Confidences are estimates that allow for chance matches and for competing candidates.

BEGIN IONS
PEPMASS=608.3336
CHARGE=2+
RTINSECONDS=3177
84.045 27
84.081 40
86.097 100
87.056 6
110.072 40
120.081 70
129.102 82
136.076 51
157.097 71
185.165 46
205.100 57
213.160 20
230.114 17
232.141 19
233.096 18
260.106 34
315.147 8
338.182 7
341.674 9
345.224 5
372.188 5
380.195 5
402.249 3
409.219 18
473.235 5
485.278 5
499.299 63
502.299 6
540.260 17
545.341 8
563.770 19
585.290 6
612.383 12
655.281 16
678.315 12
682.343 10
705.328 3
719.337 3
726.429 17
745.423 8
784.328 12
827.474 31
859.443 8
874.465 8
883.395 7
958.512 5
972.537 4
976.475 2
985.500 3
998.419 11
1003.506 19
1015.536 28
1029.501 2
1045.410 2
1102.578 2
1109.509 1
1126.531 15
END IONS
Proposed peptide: LVEEEASILGR
ID confidence: confident, 99%
Mods: none
Error: +1.6 ppm
Bond coverage: 7 of 10
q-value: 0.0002
Precursor neutral mass: 1214.653 Da
Stretches of unproven order: E5-A6, S7-I8, G10-R11
Matched peaks: {"232.141": "y2", "345.224": "y3", "545.341": "y5", "745.423": "y7", "874.465": "y8", "1003.506": "y9", "1102.578": "y10", "213.160": "b2", "985.500": "y9-18", "185.165": "a2", "84.045": "imm(E-18)", "86.097": "imm(L/I)"}

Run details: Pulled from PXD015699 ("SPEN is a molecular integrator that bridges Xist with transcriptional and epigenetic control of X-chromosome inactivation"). The specimen is from Mus musculus. Nuclear extracts from 50 million cells, sonication and Benzonase digestion, overnight GFP-trap magnetic agarose immunoprecipitation, five washes. Sample details: material: nuclear extract; extract: GFP-trap immunoprecipitate. Digest: trypsin. Fragment spectra were generated by HCD and measured on Q Exactive HF-X.